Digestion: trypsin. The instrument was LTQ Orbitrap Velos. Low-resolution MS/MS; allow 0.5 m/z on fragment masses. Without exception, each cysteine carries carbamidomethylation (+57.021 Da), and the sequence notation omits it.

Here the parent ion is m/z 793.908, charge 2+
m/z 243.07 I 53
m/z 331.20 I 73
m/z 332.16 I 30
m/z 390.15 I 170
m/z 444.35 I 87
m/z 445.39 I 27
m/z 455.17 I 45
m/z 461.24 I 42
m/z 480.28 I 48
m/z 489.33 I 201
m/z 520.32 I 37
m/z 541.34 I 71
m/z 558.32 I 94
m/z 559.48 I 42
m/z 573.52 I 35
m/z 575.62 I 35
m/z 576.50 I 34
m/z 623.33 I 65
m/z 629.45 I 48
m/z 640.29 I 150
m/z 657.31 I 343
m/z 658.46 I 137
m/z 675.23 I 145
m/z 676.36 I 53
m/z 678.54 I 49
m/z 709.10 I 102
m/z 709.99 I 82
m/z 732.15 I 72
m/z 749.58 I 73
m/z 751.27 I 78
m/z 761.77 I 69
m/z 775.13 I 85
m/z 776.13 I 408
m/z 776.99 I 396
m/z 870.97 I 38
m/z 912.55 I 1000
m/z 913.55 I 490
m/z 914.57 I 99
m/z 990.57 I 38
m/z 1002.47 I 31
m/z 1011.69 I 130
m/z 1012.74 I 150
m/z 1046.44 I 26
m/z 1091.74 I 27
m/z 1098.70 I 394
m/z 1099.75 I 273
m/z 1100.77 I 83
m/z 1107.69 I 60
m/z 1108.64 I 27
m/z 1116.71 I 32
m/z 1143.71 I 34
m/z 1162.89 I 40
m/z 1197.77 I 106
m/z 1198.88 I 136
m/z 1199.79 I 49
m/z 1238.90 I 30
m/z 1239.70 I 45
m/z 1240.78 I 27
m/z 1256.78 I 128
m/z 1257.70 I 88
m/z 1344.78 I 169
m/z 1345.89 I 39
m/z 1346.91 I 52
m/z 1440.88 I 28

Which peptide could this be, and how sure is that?
#1 NQM(+15.99)VSVPLEELPSK: very high

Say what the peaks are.
243.07  b2
331.20  y3
390.15  b3
444.35  y4
445.39  y4 isotope
461.24  a4
489.33  b4
558.32  b5-18
559.48  b5-18 isotope
573.52  y5
657.31  b6-18
675.23  b6
676.36  b6 isotope
912.55  y8
913.55  y8 isotope
1011.69  y9
1098.70  y10
1099.75  y10 isotope
1143.71  b10
1197.77  y11
1239.70  b11-17
1240.78  b11-17 isotope
1256.78  b11
1257.70  b11 isotope
1344.78  y12
1345.89  y12 isotope
1440.88  b13

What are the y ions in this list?
y3, y4, y5, y8, y9, y10, y11 and y12.

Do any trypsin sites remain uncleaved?
The peptide contains none.